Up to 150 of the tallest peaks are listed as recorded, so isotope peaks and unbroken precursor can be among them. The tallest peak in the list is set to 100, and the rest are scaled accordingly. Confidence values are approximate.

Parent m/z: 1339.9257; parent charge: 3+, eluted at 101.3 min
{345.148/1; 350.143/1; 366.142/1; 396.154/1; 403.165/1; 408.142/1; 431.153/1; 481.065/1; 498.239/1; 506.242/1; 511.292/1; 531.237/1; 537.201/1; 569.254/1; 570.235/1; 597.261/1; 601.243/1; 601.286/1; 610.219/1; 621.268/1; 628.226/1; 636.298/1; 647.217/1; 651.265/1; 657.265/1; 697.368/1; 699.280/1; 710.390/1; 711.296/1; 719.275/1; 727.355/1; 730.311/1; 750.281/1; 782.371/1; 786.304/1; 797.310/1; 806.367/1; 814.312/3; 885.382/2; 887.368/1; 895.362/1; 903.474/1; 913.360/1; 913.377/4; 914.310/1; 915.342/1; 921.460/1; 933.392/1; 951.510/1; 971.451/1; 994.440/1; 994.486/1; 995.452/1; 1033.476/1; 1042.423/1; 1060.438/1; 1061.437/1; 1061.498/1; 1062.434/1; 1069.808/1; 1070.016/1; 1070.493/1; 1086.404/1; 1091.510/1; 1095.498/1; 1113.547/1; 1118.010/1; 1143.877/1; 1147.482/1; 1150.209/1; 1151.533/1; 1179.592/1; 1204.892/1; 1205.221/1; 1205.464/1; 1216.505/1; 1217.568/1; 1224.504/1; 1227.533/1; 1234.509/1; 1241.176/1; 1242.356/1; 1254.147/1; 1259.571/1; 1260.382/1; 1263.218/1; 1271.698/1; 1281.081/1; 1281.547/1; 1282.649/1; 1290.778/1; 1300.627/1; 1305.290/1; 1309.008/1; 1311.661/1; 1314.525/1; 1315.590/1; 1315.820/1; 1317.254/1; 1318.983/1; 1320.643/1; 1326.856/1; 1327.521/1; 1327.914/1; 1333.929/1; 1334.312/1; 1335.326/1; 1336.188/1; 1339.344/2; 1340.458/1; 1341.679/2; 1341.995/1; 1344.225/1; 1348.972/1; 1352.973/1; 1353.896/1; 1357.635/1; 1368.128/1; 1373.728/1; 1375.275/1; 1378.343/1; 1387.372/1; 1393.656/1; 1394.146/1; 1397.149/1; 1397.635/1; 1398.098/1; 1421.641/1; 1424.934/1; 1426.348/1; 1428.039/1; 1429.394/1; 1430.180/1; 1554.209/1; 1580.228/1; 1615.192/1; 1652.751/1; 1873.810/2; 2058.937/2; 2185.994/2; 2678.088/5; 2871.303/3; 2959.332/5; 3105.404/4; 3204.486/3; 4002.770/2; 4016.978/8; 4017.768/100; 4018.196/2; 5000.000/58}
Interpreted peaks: 4017.768 precursor, 913.377 b7, 3105.404 y26, 3204.486 y27, 2871.303 y24, 814.312 b6, 2185.994 y18, 885.382 a7, 1873.810 y15, 1147.482 b9, 628.226 b5, 895.362 b7-H2O, 408.142 b3, 1234.509 b10, 1333.929 precursor-H2O+++, 1061.437 b8 iso1, 610.219 b5-H2O, 1060.438 b8, 806.367 y13++, 1216.505 b10-H2O, 782.371 y6, 1042.423 b8-H2O, 1062.434 b8 iso2, 569.254 y4
Best candidate: EDYYGWVFSSPQEMLQAIFDSC(+57.02)HFIQGNVC(+57.02)FSR (confidence 0.60)
Measured neutral mass: 4016.755 Da

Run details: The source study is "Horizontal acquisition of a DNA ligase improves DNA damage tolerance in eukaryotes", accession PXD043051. The sample comes from Adineta vaga. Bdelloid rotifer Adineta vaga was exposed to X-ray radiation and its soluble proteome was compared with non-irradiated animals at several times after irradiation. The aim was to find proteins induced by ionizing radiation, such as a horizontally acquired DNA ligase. Sample conditions: material: whole animal soluble protein extract. Digested with trypsin. Data acquired on timsTOF Pro.